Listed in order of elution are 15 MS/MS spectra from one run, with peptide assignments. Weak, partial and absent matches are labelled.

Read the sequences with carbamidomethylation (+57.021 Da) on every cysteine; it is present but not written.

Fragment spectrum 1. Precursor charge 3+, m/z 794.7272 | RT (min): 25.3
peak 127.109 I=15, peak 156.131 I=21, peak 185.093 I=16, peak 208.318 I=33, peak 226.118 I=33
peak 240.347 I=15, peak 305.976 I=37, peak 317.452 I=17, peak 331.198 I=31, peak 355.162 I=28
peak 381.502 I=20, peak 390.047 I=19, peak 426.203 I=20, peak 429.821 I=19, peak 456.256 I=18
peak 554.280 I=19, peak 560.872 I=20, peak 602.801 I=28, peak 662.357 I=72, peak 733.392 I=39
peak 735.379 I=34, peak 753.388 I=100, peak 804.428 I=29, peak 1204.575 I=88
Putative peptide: [Acetyl]-SRVAPAEPQEAPDSTAAGGSASKR - 0.40
Peaks accounted for: PQ internal = 226.118; EPQ internal = 355.162; b4 = 456.256; b10 2+ = 554.280; y13 2+ = 602.801; y7 = 662.357; y8 = 733.392; b7-H2O = 735.379; b7 = 753.388; y9 = 804.428; y13 = 1204.575

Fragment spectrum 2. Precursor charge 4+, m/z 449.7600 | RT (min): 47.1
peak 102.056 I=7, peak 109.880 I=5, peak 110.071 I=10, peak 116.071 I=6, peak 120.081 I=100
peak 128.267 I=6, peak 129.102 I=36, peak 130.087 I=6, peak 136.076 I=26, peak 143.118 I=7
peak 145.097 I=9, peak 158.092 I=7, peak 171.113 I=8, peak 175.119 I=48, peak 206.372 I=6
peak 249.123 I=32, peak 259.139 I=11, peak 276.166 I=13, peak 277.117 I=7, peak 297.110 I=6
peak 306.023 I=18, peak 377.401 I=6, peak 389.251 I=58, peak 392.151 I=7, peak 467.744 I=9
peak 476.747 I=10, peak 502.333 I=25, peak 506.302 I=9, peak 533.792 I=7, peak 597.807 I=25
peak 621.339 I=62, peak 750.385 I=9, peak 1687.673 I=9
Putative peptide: TAKEQGIHSLEVLITR at M+1 - 0.90
Explained intensity: 38%
Peaks accounted for: Imm-E = 102.056; Imm-H = 110.071; a2 = 145.097; y1-NH3 = 158.092; y1 = 175.119; y2-NH3 = 259.139; y2 = 276.166; y3 = 389.251; b9-H2O 2+ = 467.744; b9 2+ = 476.747; y4 = 502.333; b11 2+ = 597.807

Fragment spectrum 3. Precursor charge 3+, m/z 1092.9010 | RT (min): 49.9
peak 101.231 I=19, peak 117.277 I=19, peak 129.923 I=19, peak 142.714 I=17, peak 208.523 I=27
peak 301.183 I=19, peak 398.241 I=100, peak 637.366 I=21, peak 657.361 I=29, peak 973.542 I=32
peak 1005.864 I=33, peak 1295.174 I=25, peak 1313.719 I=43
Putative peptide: SSSPSEILQELGKGSTHPQPGVSPPAAPAAPGPK - 0.60
Peaks accounted for: y3 = 301.183; y4 = 398.241; y7 = 637.366; y15 2+ = 657.361; y11 = 973.542; y31 3+ = 1005.864; y27 2+ = 1295.174; y15 = 1313.719

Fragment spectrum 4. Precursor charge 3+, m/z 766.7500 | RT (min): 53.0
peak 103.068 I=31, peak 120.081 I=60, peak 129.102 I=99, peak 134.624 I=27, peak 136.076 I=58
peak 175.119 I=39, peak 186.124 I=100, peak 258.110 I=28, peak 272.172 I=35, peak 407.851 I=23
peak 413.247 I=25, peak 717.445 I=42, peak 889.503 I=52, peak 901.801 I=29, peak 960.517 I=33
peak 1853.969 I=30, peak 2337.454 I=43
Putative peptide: GKVVYEAGVFSVTAGDGKFIPR at M+1 - 0.90
Explained intensity: 59%
From protein: Dihydropyrimidinase (DPYS, Q14117)
Taxon: Homo sapiens
Peaks accounted for: Imm-F = 120.081; Imm-Y = 136.076; y1 = 175.119; b2 = 186.124; EAG internal = 258.110; y2 = 272.172; y6 = 717.445; y8 = 889.503; y9 = 960.517

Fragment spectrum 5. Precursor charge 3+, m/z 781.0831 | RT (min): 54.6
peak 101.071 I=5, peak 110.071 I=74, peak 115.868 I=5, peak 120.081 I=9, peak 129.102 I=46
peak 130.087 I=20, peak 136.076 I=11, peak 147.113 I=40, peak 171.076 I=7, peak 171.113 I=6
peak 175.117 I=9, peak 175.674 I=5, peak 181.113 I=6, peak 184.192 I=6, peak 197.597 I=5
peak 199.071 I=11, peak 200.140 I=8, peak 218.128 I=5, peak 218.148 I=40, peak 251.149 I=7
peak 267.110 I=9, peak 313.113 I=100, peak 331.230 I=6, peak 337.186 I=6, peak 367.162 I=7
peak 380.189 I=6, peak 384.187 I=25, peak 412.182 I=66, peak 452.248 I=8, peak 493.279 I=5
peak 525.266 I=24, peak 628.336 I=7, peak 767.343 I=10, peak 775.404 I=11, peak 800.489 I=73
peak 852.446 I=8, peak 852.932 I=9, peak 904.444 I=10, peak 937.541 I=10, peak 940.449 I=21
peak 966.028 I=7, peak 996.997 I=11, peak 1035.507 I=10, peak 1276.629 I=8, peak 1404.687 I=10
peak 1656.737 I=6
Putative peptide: [Delta:H(2)C(2)]-DGNVLLHEMQIQHPTASLIAK - 0.90
Error: +0.6 ppm
Explained intensity: 82%
From protein: T-complex protein 1 subunit zeta (CCT6A, P40227)
Taxon: Homo sapiens
Peaks accounted for: Imm-Q = 101.071; Imm-H = 110.071; y1-H2O = 129.102; y1-NH3 = 130.087; y1 = 147.113; a2 = 171.076; b2 = 199.071; y2-H2O = 200.140; y2 = 218.148; LH internal = 251.149; HE internal = 267.110; b3 = 313.113; y3 = 331.230; LHE internal = 380.189; a4 = 384.187; b4 = 412.182; b5 = 525.266; b7 = 775.404; y8 = 800.489; y15 2+ = 852.446; b8 = 904.444; y9 = 937.541; b17-H2O 2+ = 940.449; b18-H2O 2+ = 996.997; b11 = 1276.629; b12 = 1404.687

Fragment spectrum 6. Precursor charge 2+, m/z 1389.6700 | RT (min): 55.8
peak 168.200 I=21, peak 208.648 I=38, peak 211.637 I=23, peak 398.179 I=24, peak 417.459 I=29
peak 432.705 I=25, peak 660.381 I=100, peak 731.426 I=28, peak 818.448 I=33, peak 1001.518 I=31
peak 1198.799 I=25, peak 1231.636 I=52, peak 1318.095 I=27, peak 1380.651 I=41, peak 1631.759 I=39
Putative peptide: TMSIVSYNHLGNNDGENLSAPLQFR at M+1 - 0.50 or TMSIVSYN[Deamidated]HLGNNDGENLSAPLQFR - 0.10
Peaks accounted for, taking the likeliest candidate: y5 = 660.381; y7 = 818.448; y11 = 1231.636; precursor-NH3 2+ = 1380.651; y15 = 1631.759

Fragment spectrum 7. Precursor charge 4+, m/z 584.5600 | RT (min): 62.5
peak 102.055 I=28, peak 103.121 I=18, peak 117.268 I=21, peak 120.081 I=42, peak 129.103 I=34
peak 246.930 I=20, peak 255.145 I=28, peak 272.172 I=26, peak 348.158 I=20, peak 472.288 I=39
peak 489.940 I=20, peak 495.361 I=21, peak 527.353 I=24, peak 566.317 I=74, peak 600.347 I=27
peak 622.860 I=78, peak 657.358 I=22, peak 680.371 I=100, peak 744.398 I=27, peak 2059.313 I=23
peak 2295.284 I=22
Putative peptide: KLFEAEEQDLFRDIQSLPR at M+1 - 0.90
Explained intensity: 68%
From protein: EH domain-containing protein 3 (EHD3, Q9NZN3)
Taxon: Homo sapiens
Peaks accounted for: Imm-E = 102.055; Imm-F = 120.081; y2-NH3 = 255.145; y2 = 272.172; FEA internal = 348.158; y4 = 472.288; y9 2+ = 566.317; y5 = 600.347; y10 2+ = 622.860; y11 2+ = 680.371; y12 2+ = 744.398

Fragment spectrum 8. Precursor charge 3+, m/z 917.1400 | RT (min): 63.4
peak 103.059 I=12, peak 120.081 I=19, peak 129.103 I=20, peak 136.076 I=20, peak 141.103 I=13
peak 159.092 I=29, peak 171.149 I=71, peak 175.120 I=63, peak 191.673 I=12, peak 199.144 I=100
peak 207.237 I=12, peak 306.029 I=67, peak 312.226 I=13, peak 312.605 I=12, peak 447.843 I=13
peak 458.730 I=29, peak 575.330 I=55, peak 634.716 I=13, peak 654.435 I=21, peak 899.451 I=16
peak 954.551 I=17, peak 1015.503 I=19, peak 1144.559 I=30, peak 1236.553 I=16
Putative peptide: VVLWGSDYSKLQEVEVPEDFGPVR at M+1 - 0.90
Explained intensity: 65%
From protein: Echinoderm microtubule-associated protein-like 2 (EML2, O95834)
Taxon: Homo sapiens
Peaks accounted for: Imm-F = 120.081; Imm-Y = 136.076; Imm-W = 159.092; a2 = 171.149; y1 = 175.120; b2 = 199.144; b3 = 312.226; y8 2+ = 458.730; y5 = 575.330; y9 = 1015.503; y10 = 1144.559

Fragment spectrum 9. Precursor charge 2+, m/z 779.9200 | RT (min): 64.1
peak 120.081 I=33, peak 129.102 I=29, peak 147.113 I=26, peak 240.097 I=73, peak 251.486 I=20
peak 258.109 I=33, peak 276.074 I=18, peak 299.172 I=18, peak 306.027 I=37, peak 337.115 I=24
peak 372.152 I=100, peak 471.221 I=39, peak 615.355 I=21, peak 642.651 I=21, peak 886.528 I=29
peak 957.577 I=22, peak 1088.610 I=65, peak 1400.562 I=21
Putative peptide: [Acetyl]-SQNVMAAASIANIVK - 0.40
Peaks accounted for: y1-H2O = 129.102; y1 = 147.113; b2-H2O = 240.097; b2 = 258.109; IAN internal = 299.172; b3 = 372.152; b4 = 471.221; y9 = 886.528; y10 = 957.577; y11 = 1088.610

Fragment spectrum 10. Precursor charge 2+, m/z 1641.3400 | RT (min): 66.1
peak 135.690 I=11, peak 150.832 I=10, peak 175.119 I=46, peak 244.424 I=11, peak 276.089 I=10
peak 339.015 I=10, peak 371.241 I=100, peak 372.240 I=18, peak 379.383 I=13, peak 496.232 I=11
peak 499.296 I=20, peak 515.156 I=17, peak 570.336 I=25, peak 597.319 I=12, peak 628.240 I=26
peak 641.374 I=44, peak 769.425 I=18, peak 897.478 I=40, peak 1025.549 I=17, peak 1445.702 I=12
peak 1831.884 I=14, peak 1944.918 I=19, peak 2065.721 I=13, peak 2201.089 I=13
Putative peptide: GPLGLTDLELAQQLQQEEYQQQQAAQPVR at M+2 - 0.30 or GPLGLTDLELAQQLQ[Deamidated]QEEYQQQQAAQPVR at M+1 - 0.25 or GPLGLTDLELAQQLQQ[Deamidated]EEYQQQQAAQPVR at M+1 - 0.25
From protein: Ubiquitin carboxyl-terminal hydrolase MINDY-1 (MINDY1, Q8N5J2)
Taxon: Homo sapiens
Peaks accounted for, taking the likeliest candidate: y1 = 175.119; y3 = 371.241; y4 = 499.296; y5 = 570.336; y6 = 641.374; y7 = 769.425; y9 = 1025.549; y12 = 1445.702

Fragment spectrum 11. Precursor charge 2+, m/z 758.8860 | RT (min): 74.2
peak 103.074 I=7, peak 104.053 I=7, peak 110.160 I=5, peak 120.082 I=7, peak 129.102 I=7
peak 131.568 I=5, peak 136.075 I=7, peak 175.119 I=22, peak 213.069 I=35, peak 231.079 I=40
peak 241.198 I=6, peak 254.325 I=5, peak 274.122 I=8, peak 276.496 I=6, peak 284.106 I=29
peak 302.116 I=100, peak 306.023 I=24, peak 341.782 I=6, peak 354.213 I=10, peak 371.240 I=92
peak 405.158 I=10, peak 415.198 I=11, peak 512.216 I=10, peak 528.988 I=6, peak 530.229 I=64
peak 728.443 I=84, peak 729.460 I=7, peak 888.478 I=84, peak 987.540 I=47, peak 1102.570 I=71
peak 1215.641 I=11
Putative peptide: [Delta:H(2)C(2)]-M[Oxidation]GALDVCPFIPVR - 0.80
Peaks accounted for: Imm-M = 104.053; Imm-F = 120.082; y1 = 175.119; b2-H2O = 213.069; b2 = 231.079; a3 = 274.122; b3-H2O = 284.106; b3 = 302.116; y3-NH3 = 354.213; y3 = 371.240; CPF internal = 405.158; b4 = 415.198; b5-H2O = 512.216; b5 = 530.229; y6 = 728.443; y7 = 888.478; y8 = 987.540; y9 = 1102.570; y10 = 1215.641

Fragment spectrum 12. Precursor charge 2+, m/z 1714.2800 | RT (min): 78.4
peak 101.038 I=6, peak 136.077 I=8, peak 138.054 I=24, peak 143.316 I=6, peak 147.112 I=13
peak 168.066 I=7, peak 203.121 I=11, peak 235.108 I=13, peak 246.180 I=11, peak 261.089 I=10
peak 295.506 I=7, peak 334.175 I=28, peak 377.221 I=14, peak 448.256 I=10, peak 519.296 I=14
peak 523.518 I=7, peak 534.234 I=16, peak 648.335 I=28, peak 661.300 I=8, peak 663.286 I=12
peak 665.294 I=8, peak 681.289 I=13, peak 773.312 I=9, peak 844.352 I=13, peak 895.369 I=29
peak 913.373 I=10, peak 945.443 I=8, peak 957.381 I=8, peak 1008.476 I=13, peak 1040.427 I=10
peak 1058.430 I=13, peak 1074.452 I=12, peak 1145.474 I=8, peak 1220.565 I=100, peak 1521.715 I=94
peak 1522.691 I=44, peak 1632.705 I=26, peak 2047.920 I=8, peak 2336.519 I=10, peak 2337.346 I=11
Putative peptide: AYVMESMTYLTAGMLDQPGFPDCSIEAAMVK at M+1 - 0.90
Explained intensity: 63%
From protein: Complex I assembly factor ACAD9, mitochondrial (ACAD9, Q9H845)
Taxon: Homo sapiens
Peaks accounted for: Imm-Y = 136.077; y1 = 147.112; b2 = 235.108; y2 = 246.180; ME internal = 261.089; b3 = 334.175; y3 = 377.221; y4 = 448.256; y5 = 519.296; y6 = 648.335; b6-H2O = 663.286; b6 = 681.289; b8-H2O = 895.369; b8 = 913.373; y9 = 1008.476; b9-H2O = 1058.430; y11 = 1220.565; y14 = 1521.715; y19-H2O = 2047.920

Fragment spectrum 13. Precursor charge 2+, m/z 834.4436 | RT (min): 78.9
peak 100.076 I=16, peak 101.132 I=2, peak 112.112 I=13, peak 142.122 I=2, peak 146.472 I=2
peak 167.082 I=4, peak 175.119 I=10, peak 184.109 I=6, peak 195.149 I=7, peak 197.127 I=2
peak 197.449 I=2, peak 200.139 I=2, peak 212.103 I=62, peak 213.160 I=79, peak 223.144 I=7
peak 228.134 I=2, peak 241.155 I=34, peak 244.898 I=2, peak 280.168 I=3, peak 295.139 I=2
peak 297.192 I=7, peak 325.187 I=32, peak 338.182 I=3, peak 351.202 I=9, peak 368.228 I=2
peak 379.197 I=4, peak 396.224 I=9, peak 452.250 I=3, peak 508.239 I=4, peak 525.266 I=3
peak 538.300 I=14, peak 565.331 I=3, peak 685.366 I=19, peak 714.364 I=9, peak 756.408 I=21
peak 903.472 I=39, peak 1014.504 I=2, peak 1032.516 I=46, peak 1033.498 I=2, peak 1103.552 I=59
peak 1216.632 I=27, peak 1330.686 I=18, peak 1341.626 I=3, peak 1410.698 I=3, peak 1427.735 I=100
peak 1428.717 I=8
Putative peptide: [Delta:H(2)C(2)]-ITPNLAEFAFSLYR - 0.80
Peaks accounted for: a1 = 112.112; y1 = 175.119; PN-CO internal = 184.109; NL-CO internal = 200.139; PN internal = 212.103; a2 = 213.160; b2-H2O = 223.144; NL internal = 228.134; b2 = 241.155; PNL internal = 325.187; y2 = 338.182; PNLA internal = 396.224; b4 = 452.250; PNLAE internal = 525.266; y4 = 538.300; b5 = 565.331; y5 = 685.366; y12 2+ = 714.364; y6 = 756.408; y7 = 903.472; y8-H2O = 1014.504; y8 = 1032.516; y9 = 1103.552; y10 = 1216.632; y12-NH3 = 1410.698; y12 = 1427.735

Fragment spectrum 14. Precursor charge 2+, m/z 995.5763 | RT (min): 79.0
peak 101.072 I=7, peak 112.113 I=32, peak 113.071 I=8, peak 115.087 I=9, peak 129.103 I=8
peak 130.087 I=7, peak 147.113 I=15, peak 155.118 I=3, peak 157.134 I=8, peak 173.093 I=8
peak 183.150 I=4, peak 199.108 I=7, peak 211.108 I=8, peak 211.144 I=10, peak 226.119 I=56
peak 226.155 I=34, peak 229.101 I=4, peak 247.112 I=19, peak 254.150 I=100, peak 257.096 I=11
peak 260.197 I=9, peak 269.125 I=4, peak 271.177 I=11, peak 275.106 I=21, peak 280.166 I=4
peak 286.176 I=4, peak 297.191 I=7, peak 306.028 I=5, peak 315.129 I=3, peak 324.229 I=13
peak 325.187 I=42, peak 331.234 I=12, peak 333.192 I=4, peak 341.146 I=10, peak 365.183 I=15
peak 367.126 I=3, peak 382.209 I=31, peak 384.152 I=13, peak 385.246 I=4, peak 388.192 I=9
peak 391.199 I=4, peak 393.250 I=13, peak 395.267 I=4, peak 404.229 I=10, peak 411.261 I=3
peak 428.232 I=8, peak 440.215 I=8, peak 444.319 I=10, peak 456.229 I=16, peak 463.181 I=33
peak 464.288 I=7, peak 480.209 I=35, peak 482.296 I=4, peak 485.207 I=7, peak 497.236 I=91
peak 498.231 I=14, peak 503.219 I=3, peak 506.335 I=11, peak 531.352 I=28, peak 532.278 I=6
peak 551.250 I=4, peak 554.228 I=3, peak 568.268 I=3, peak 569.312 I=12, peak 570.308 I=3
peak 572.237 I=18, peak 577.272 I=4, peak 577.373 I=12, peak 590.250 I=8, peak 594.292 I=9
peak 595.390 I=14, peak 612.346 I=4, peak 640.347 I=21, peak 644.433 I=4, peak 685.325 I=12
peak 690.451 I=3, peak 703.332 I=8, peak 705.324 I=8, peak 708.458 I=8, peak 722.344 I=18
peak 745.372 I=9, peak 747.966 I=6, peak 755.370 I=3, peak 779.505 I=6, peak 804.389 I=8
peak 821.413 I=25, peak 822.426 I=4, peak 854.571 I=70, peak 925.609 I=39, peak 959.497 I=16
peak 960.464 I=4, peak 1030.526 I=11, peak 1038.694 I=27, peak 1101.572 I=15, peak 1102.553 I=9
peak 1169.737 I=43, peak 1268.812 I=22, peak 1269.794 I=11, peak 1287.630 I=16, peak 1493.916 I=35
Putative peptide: [Delta:H(2)C(2)]-INQDPQVMLAPLISIALK - 0.85
Error: +2.4 ppm
Explained intensity: 65%
From protein: Phosphoglucomutase-1 (PGM1, P36871)
Taxon: Homo sapiens
Peaks accounted for: Imm-Q = 101.072; a1 = 112.113; y1-H2O = 129.103; y1-NH3 = 130.087; y1 = 147.113; PL-CO internal = 183.150; PL internal = 211.144; PQ internal = 226.119; a2 = 226.155; b2 = 254.150; y2 = 260.197; PLI internal = 324.229; PQV internal = 325.187; y3 = 331.234; QDP internal = 341.146; b3-NH3 = 365.183; b3 = 382.209; ISIA internal = 385.246; LAPL internal = 395.267; PLIS internal = 411.261; DPQV internal = 440.215; y4 = 444.319; PQVM internal = 456.229; b4-NH3 = 480.209; b4 = 497.236; y5 = 531.352; PQVML internal = 569.312; b5 = 594.292; PQVMLA internal = 640.347; y6 = 644.433; b6-NH3 = 705.324; b6 = 722.344; b7-NH3 = 804.389; b7 = 821.413; y8 = 854.571; y9 = 925.609; y10 = 1038.694; y11 = 1169.737; y12 = 1268.812; y14 = 1493.916

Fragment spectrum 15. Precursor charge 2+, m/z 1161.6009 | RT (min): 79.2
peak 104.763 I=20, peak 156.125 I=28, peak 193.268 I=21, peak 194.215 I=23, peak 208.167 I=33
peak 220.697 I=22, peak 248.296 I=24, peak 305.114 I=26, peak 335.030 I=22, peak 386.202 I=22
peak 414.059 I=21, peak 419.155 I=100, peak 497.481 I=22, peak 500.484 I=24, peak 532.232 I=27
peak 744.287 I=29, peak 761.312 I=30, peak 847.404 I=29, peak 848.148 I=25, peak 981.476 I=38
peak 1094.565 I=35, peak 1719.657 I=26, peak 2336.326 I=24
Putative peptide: [Delta:H(2)C(2)]-DYNLNDILLQLGIEEAFTSK - 0.40
Peaks accounted for: b2 = 305.114; b3 = 419.155; b4 = 532.232; b6-NH3 = 744.287; b6 = 761.312; y9 = 981.476; y10 = 1094.565

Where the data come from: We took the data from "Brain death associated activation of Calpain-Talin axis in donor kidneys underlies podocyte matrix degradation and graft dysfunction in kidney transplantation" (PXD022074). Organism: Homo sapiens. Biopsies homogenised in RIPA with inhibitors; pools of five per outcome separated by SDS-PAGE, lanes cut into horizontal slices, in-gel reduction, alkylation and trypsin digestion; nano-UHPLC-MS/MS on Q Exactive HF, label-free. Sample conditions: run type: fraction series; material: kidney cortex biopsy, pooled; fraction: gel slice 12. The proteins had been digested by trypsin. Measured on Q Exactive HF.